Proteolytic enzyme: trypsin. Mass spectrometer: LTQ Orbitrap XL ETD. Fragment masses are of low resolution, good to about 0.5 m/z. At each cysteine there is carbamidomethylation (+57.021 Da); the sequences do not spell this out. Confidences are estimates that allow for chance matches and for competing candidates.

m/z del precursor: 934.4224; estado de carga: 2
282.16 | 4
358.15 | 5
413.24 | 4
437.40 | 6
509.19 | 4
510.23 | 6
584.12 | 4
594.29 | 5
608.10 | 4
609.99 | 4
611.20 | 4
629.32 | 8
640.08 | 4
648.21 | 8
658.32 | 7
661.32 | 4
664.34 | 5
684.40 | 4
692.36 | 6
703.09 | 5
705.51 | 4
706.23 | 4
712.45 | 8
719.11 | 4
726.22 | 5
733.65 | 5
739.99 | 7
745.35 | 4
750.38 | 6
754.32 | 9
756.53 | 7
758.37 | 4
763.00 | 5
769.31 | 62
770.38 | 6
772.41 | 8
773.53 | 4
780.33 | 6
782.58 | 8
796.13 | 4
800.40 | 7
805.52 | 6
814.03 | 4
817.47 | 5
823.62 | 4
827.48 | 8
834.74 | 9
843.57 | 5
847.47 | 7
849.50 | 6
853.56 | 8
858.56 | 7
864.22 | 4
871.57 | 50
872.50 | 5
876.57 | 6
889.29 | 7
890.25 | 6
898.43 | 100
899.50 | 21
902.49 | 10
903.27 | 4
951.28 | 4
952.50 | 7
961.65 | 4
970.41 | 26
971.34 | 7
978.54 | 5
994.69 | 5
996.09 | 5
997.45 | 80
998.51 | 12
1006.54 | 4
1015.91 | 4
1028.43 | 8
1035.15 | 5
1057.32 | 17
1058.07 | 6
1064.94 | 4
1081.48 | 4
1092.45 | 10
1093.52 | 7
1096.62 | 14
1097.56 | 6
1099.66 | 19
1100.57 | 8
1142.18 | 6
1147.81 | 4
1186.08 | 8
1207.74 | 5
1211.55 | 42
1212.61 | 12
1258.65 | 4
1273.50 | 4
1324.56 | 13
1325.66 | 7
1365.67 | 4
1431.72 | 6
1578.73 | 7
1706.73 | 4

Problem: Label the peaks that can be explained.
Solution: 437.40 is y3 +FDR, 712.45 is y5 +M[Oxidation]Q, 769.31 is y6 +G, 898.43 is y7 +E, 997.45 is y8 +V, 1096.62 is y9 +V, 1211.55 is y10 +D, 1324.56 is y11 +L, 772.41 is b7, 871.57 is b8 +V, 970.41 is b9 +V, 1099.66 is b10 +E, 1431.72 is b13 +GM[Oxidation]Q, 1578.73 is b14 +F, 282.16 is b3-H2O, 754.32 is b7-H2O, 853.56 is b8-H2O, 952.50 is b9-H2O, 1081.48 is b10-H2O, 629.32 is a6, 770.38 is y6 M+1, 773.53 is b7 M+1, 872.50 is b8 M+1, 899.50 is y7 M+1, 971.34 is b9 M+1, 998.51 is y8 M+1, 1097.56 is y9 M+1, 1100.57 is b10 M+1, 1212.61 is y10 M+1, 1325.66 is y11 M+1

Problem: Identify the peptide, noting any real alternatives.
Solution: GLEDELDVVEGM[Oxidation]QFDR
Estimated confidence: 99%
Not ruled out: none in contention

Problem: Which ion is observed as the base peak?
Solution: Peak m/z 898.43 -> y7: the last 7 residues (EGMQFDR), charge 1+.

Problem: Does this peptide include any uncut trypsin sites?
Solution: Zero missed sites.

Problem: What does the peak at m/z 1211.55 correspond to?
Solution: mz=1211.55; ion=y10; description=the last 10 residues (DVVEGMQFDR), charge 1+

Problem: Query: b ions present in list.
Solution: b7, b8, b9, b10, b13 and b14.